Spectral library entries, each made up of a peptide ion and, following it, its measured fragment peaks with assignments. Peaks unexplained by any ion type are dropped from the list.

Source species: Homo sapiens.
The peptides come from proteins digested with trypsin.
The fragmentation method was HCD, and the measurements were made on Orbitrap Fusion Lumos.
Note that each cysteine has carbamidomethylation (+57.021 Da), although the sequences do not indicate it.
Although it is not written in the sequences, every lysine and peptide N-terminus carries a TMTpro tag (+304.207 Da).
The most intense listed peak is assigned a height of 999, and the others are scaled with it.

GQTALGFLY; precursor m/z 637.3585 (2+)
120.081 999 "immonium F"
136.076 58 "immonium Y"
177.102 108 "int(GF-CO)"
182.081 97 "y1"
205.097 41 "int(GF)"
233.165 95 "int(FL-CO)"
261.160 24 "int(FL)"
295.165 168 "y2"
305.214 56 "whole tag"
318.181 72 "int(LGF)"
362.236 36 "b1"
490.294 149 "b2"
563.345 25 "a3"
573.332 86 "b3-H2O"
591.342 261 "b3"
634.385 64 "a4"
644.369 58 "b4-H2O"
662.379 729 "b4"
747.468 27 "a5"
775.463 211 "b5"
832.485 921 "b6"
951.557 74 "a7"
979.551 107 "b7"
Posterior probability: 0.99

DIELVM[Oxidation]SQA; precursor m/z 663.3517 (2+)
198.087 18 "int(SQ-H2O)"
200.103 107 "y2-H2O"
201.087 93 "y2-NH3"
207.080 25 "int(M[Oxidation]S-CO)"
216.098 152 "int(SQ)"
217.064 43 "int(M[Oxidation]S-H2O)"
218.114 54 "y2"
235.075 73 "int(M[Oxidation]S)"
247.111 41 "int(VM[Oxidation])"
287.135 18 "y3-H2O"
288.119 55 "y3-NH3"
305.146 49 "y3"
305.215 13 "whole tag"
345.123 36 "int(M[Oxidation]SQ-H2O)"
360.195 14 "int(LVM[Oxidation])"
363.133 75 "int(M[Oxidation]SQ)"
420.242 141 "b1"
434.171 22 "y4-H2O"
435.155 17 "y4-NH3"
452.181 23 "y4"
505.332 17 "a2"
533.326 124 "b2"
634.374 46 "a3"
747.458 99 "a4"
757.442 30 "b4-H2O"
775.452 999 "b4"
846.526 69 "a5"
856.510 38 "b5-H2O"
874.521 532 "b5"
957.557 78 "b6-CH4SO"
1021.556 70 "b6"
1044.589 12 "b7-CH4SO"
1090.576 18 "b7-H2O"
Posterior probability: 0.99

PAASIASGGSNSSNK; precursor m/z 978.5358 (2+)
305.214 665 "whole tag"
451.319 976 "y1"
473.304 591 "b2"
544.342 838 "b3"
565.362 267 "y2"
631.374 990 "b4"
716.461 366 "a5"
726.449 297 "b5-H2O"
739.426 425 "y4"
744.458 577 "b5"
815.496 985 "b6"
902.528 434 "b7"
940.500 357 "y6"
969.529 846 "p-H2O++"
997.528 373 "y7"
1054.543 871 "y8"
1141.577 704 "y9"
1212.614 999 "y10"
1304.685 294 "b12"
1325.701 336 "y11"
1412.731 619 "y12"
1505.747 360 "b14"
Posterior probability: 0.99